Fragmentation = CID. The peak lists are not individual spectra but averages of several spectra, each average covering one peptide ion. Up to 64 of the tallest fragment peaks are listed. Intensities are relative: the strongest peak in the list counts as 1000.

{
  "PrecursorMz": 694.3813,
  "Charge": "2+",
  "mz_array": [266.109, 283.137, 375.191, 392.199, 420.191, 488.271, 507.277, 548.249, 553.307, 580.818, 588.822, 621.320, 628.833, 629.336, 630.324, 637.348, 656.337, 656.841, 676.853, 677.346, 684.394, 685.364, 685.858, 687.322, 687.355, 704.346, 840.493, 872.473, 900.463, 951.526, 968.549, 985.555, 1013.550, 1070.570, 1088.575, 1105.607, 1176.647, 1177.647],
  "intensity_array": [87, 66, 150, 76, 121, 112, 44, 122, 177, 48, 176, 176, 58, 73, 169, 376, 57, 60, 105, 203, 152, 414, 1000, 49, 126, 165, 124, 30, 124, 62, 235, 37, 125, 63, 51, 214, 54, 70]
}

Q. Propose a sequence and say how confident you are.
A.
1. NPAHQRPVLGGNK	99%

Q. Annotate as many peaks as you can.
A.
375.191,y4
488.271,y5
684.394,y7
840.493,y8
968.549,y9
1105.607,y10
553.307,y10++
1176.647,y11
588.822,y11++
637.348,y12++
283.137,b3
420.191,b4
548.249,b5
704.346,b6
900.463,b8
1013.550,b9
507.277,b9++
1070.570,b10
621.320,b12++
951.526,y9-NH3
1088.575,y10-NH3
628.833,y12-NH3++
266.109,b3-NH3
687.322,b6-NH3
392.199,b7-H2O++
872.473,a8
985.555,a9
685.364,p-H2O++
685.858,p-NH3++
687.355,internal PAHQRP
629.336,y12-NH3++ M+1
1177.647,y11 M+1